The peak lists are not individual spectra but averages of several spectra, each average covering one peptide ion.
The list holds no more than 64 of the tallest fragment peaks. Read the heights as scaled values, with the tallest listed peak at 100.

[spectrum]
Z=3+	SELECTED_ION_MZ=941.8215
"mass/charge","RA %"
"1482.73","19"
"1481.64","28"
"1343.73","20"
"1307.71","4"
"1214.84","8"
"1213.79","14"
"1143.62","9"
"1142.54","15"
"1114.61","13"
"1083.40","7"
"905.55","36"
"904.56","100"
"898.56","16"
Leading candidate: (itraq8)-QDSGLVPIVEPEIMLDGEHGIDR
Certainty: 0.90
Not ruled out: none
Modified residues: an iTRAQ 8-plex tag on the N-terminus
Theoretical neutral mass: 2822.4427 Da
Intensity explained: 89%
Cleavages seen: 6 of 22
From protein: Fructose-bisphosphate aldolase 1, chloroplastic (FBA1, Q9SJU4)
Location: 217-239
Taxon: Arabidopsis thaliana
Residues the ladder does not order: Q1-V6, P7-I8, P11-I13, M14-L15, D16-R23
Interpreted peaks:
m/z 898.56: y8
m/z 904.56: b6
m/z 905.55: b6 isotope
m/z 1114.61: b8
m/z 1142.54: y10
m/z 1143.62: y10 isotope
m/z 1213.79: b9
m/z 1214.84: b9 isotope
m/z 1481.64: y13
m/z 1482.73: y13 isotope

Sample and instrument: The sample was obtained from Arabidopsis thaliana. Method used for fragmentation: CID. Fragment masses are of low resolution, good to about 0.5 m/z.